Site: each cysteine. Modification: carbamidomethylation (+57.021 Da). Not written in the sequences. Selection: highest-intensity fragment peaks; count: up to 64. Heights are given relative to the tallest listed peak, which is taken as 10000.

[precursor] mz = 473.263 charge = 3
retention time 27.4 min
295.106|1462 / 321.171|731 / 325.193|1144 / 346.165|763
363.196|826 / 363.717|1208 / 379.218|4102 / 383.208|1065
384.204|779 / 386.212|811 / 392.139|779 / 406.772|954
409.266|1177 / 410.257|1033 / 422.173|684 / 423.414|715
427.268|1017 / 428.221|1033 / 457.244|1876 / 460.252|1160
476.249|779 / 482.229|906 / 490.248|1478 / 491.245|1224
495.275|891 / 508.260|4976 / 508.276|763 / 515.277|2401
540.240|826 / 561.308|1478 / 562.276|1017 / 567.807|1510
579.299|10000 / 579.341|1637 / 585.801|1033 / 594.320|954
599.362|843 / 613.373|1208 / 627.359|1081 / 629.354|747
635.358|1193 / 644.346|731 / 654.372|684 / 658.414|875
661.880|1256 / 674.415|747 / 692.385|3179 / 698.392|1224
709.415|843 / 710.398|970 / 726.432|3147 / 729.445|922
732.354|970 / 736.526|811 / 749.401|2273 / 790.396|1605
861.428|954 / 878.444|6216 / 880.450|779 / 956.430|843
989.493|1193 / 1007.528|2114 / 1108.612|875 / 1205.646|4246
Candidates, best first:
1. LVAKQEGLAEGFR: confident, 99%
Molecular formula: C63H104N18O19; Share of listed intensity explained: 52%; Backbone bonds with an ion: 8 of 12; Measured neutral mass: 1416.767 Da
Annotated peaks:
295.106|1462 <unknown> / 321.171|731 <unknown> / 325.193|1144 <unknown> / 346.165|763 <unknown>
363.196|826 <unknown> / 363.717|1208 <b7++> / 379.218|4102 <y3> / 383.208|1065 <unknown>
384.204|779 <unknown> / 386.212|811 <int. KQE> / 392.139|779 <unknown> / 406.772|954 <unknown>
409.266|1177 <unknown> / 410.257|1033 <unknown> / 422.173|684 <unknown> / 423.414|715 <unknown>
427.268|1017 <unknown> / 428.221|1033 <int. QEGL> / 457.244|1876 <int. AKQE> / 460.252|1160 <unknown>
476.249|779 <unknown> / 482.229|906 <unknown> / 490.248|1478 <y4-H2O> / 491.245|1224 <unknown>
495.275|891 <unknown> / 508.260|4976 <y4> / 508.276|763 <unknown> / 515.277|2401 <unknown>
540.240|826 <unknown> / 561.308|1478 <unknown> / 562.276|1017 <y5-NH3> / 567.807|1510 <y10++>
579.299|10000 <y5> / 579.341|1637 <unknown> / 585.801|1033 <unknown> / 594.320|954 <y11-H2O++>
599.362|843 <unknown> / 613.373|1208 <unknown> / 627.359|1081 <unknown> / 629.354|747 <unknown>
635.358|1193 <unknown> / 644.346|731 <y12-NH3++> / 654.372|684 <unknown> / 658.414|875 <unknown>
661.880|1256 <unknown> / 674.415|747 <unknown> / 692.385|3179 <y6> / 698.392|1224 <unknown>
709.415|843 <unknown> / 710.398|970 <unknown> / 726.432|3147 <b7> / 729.445|922 <unknown>
732.354|970 <unknown> / 736.526|811 <unknown> / 749.401|2273 <y7> / 790.396|1605 <unknown>
861.428|954 <y8-NH3> / 878.444|6216 <y8> / 880.450|779 <unknown> / 956.430|843 <unknown>
989.493|1193 <y9-NH3> / 1007.528|2114 <unknown> / 1108.612|875 <unknown> / 1205.646|4246 <y11>

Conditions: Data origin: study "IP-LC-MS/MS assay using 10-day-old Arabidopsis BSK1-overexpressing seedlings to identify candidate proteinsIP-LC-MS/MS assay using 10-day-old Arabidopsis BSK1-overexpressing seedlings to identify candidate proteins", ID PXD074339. Biological source: Arabidopsis thaliana. The proteins underwent trypsin digestion. Recorded with CID fragmentation (instrument: timsTOF Pro).